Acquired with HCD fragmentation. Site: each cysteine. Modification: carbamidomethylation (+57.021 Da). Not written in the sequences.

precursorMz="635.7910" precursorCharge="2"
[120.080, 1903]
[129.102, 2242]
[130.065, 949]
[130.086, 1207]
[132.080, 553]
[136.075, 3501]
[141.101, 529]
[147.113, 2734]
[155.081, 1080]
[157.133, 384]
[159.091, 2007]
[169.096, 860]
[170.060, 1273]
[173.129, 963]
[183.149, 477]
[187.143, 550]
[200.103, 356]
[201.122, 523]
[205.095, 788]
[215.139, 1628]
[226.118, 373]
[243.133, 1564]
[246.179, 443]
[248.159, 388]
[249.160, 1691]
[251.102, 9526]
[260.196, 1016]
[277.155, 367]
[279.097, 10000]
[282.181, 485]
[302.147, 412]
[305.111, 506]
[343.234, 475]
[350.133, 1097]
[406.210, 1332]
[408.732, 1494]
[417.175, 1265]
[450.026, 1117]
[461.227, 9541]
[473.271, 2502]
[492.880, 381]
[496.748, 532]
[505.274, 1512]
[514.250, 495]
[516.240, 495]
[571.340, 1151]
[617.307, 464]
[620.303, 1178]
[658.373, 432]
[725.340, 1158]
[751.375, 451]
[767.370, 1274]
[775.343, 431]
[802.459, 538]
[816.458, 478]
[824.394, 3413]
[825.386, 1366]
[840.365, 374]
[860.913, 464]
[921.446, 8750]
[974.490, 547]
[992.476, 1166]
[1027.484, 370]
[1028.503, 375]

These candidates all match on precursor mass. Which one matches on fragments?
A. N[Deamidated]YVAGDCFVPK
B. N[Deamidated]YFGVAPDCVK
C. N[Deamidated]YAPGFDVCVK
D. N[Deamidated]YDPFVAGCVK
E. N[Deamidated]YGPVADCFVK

N[Deamidated]YAPGFDVCVK, listed as C. Looking at matched b and y ions, we get 5 for A, 6 for B, 13 for C, 6 for D and 5 for E.

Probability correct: 99%
Peak labels: 147.113 = y1 | 246.179 = y2 | 406.210 = y3 | 505.274 = y4 | 620.303 = y5 | 767.370 = y6 | 824.394 = y7 | 921.446 = y8 | 461.227 = y8++ | 992.476 = y9 | 496.748 = y9++ | 279.097 = b2 | 350.133 = b3 | 129.102 = y1-H2O | 130.086 = y1-NH3 | 302.147 = y5-NH3++ | 251.102 = a2 | 141.101 = int(AP-CO) | 155.081 = int(PG) | 169.096 = int(AP) | 205.095 = int(GF) | 226.118 = int(APG) | 417.175 = int(PGFD) | 516.240 = int(PGFDV) | 120.080 = Imm-F | 136.075 = Imm-Y